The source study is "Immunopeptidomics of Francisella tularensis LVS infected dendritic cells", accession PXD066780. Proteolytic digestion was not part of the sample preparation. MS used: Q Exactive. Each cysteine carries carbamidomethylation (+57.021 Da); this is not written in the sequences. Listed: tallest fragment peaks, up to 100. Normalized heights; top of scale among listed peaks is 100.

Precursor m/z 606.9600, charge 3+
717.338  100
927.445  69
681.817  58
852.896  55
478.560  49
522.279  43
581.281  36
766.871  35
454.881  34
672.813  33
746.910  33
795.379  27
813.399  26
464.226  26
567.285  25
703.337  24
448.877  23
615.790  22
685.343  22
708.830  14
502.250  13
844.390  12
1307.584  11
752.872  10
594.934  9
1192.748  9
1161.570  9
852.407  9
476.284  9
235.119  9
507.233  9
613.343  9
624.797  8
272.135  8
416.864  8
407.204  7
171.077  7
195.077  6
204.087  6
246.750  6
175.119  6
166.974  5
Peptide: RDLHYQNPHSNAVGNP [0.99]
Modified residues: none
Molecular formula: C77H115N27O25
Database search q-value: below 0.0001
From protein: Epidermal growth factor receptor (Egfr, Q01279)
Location: 1121-1136
Precursor neutral mass: 1817.858 Da
Peaks accounted for: 795.379 y8, 272.135 b2, 522.279 b4, 685.343 b5, 813.399 b6, 407.204 b6(2+), 927.445 b7, 464.226 b7(2+), 581.281 b9(2+), 624.797 b10(2+), 681.817 b11(2+), 717.338 b12(2+), 766.871 b13(2+), 852.407 b15(2+), 615.790 b10-H2O(2+), 672.813 b11-H2O(2+), 708.830 b12-NH3(2+), 235.119 int PH, 507.233 int PHSNA